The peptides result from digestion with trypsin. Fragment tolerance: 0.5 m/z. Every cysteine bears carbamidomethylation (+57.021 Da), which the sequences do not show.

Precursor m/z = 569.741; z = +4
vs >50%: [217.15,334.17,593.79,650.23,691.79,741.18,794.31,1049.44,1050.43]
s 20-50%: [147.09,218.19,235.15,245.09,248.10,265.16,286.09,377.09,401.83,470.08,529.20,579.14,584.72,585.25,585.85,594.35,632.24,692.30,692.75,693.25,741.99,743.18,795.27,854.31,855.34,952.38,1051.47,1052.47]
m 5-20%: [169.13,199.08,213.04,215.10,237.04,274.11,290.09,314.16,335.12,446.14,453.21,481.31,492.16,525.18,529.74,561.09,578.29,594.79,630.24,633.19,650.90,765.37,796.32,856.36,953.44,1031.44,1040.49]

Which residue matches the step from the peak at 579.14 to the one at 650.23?
Here the gap is 71.09, a match for alanine (A) with its residue mass of 71.04.

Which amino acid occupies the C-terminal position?
Lysine (K).

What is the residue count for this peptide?
The peptide has 20 residues.

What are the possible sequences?
#1 SCESDAPFPVHPGTPECCTK (prob. 0.99)

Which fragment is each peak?
1049.44: y9; 593.79: y10(2+); 1050.43: y9 isotope; 650.23: b6; 794.31: y6; 147.09: y1; 248.10: b2 or y2; 632.24: b6-H2O; 377.09: b3; 579.14: b5; 692.30: y12(2+); 952.38: y8; 795.27: y6 isotope; 525.18: y9(2+); 953.44: y8 isotope; 1031.44: y9-H2O; 765.37: y13(2+); 633.19: b6-H2O isotope; 446.14: b4-H2O

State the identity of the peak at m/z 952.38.
m/z: 952.38 | Ion: y8 | Description: the last 8 residues (GTPECCTK), charge 1+

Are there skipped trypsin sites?
Zero missed sites.

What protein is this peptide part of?
Vitamin D-binding protein (Gc, P21614), residues 95 to 114.